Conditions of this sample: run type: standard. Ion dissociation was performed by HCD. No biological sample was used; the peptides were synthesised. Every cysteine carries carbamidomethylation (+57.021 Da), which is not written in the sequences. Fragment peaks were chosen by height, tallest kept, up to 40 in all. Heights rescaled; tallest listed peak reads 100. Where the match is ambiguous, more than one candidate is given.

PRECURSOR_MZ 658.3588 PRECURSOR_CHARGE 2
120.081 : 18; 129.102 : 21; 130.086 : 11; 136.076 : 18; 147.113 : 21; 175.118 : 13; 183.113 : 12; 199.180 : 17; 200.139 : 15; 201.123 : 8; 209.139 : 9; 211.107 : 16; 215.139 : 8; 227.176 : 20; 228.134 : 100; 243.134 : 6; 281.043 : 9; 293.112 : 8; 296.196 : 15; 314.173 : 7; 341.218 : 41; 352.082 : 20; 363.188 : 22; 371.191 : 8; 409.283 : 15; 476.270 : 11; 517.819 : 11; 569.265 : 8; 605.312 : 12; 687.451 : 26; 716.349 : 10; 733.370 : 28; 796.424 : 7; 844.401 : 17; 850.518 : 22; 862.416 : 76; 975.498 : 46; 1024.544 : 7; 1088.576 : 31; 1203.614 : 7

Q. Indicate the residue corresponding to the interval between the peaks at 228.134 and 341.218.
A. The gap is 113.084, which matches leucine or isoleucine (L/I), residue mass 113.084.

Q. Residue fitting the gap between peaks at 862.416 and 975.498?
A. The gap amounts to 113.082; the matching residue is leucine or isoleucine (L/I) at residue mass 113.084.

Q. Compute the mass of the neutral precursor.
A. Taking the proton mass 1.00728 off the m/z and then multiplying by 2 gives 1314.703 Da.

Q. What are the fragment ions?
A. [(147.11, "y1"), (363.19, "y3"), (476.27, "y4"), (605.31, "y5"), (733.37, "y6"), (862.42, "y7"), (975.50, "y8"), (1088.58, "y9"), (228.13, "b2"), (341.22, "b3"), (129.10, "y1-H2O"), (130.09, "y1-NH3"), (716.35, "y6-NH3"), (844.40, "y7-H2O"), (211.11, "b2-NH3"), (200.14, "a2"), (183.11, "LS-H2O internal"), (199.18, "LL-CO internal"), (201.12, "LS internal"), (215.14, "LE-CO internal"), (227.18, "LL internal"), (243.13, "LE internal"), (371.19, "LEQ internal")]

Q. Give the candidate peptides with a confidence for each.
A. LNLLEQELSEK
ID confidence: confident

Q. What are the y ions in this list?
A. y1, y3, y4, y5, y6, y7, y8 and y9.

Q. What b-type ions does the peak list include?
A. b2 and b3.

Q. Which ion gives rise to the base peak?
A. The peak at m/z 228.134 comes from b2, that is, the first 2 residues (LN), charge 1+.